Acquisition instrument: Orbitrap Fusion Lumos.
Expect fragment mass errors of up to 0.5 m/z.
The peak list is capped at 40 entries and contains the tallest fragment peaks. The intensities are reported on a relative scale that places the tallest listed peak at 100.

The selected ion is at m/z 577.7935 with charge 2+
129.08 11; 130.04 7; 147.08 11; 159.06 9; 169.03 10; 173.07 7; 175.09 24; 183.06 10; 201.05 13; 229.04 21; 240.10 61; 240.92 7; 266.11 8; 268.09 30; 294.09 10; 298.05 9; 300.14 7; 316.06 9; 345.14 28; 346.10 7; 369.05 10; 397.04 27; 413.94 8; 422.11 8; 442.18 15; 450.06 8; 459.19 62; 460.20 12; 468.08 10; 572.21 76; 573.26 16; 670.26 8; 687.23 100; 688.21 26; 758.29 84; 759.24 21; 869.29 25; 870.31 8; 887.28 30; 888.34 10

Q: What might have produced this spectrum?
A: [-17.0265]-QGVEADINGLR - confident, 99%

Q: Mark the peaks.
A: 169.03 [b2], 175.09 [y1], 240.10 [a3], 268.09 [b3], 345.14 [y3], 369.05 [a4], 397.04 [b4], 442.18 [y4-NH3], 450.06 [b5-H2O], 459.19 [y4], 460.20 [y4 13C], 468.08 [b5], 572.21 [y5], 573.26 [y5 13C], 670.26 [y6-NH3], 687.23 [y6], 688.21 [y6 13C], 758.29 [y7], 759.24 [y7 13C], 869.29 [y8-H2O], 887.28 [y8], 888.34 [y8 13C]

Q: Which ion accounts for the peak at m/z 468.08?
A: m/z 468.08: b5, the first 5 residues (QGVEA), charge 1+.

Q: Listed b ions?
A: b2, b3, b4 and b5.